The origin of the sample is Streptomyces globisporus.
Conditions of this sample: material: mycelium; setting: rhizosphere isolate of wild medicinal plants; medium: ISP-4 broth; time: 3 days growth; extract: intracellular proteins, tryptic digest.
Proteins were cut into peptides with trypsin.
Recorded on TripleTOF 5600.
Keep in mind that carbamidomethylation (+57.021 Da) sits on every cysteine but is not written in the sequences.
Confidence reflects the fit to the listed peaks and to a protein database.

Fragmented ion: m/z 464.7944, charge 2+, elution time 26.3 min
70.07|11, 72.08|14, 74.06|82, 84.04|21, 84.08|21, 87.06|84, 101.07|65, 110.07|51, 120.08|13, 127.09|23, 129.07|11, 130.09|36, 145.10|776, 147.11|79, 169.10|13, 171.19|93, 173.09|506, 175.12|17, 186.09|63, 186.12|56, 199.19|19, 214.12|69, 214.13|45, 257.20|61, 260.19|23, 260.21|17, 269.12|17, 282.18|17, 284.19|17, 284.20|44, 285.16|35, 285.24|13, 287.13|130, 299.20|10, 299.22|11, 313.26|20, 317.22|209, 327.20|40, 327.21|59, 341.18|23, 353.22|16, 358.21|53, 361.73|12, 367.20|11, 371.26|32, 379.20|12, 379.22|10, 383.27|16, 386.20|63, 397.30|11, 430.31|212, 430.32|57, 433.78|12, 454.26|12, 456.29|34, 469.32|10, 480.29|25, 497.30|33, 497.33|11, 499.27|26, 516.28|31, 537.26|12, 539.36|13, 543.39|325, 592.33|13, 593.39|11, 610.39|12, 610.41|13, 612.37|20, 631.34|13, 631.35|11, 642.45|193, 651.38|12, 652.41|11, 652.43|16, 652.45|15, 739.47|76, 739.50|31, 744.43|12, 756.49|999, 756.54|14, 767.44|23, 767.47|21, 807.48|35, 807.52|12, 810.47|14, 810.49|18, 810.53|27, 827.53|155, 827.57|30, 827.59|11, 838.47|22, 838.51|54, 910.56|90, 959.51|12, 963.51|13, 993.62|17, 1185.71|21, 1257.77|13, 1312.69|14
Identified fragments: 130.09 = y(1)-NH3, 145.10 = a(2), 147.11 = y(1), 173.09 = b(2), 260.19 = y(2), 269.12 = b(3)-H2O, 287.13 = b(3), 317.22 = y(3), 358.21 = a(4), 383.27 = int. VLIG, 386.20 = b(4), 430.31 = y(4), 456.29 = precursor-NH3++, 543.39 = y(5), 612.37 = b(6), 642.45 = y(6), 651.38 = b(7)-H2O, 739.47 = y(7)-NH3, 756.49 = y(7), 810.49 = y(8)-NH3, 827.53 = y(8)
Candidate sequences:
#1 TANVLIGLK: secure
Mods: none; Chemical formula: C42H77N11O12; Share of listed intensity explained: 66%; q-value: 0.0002; Source protein: Large ribosomal subunit protein bL25 (rplY, A0ABN8VDB4); Protein's organism: Streptomyces globisporus; Order not fixed by the main ion series: none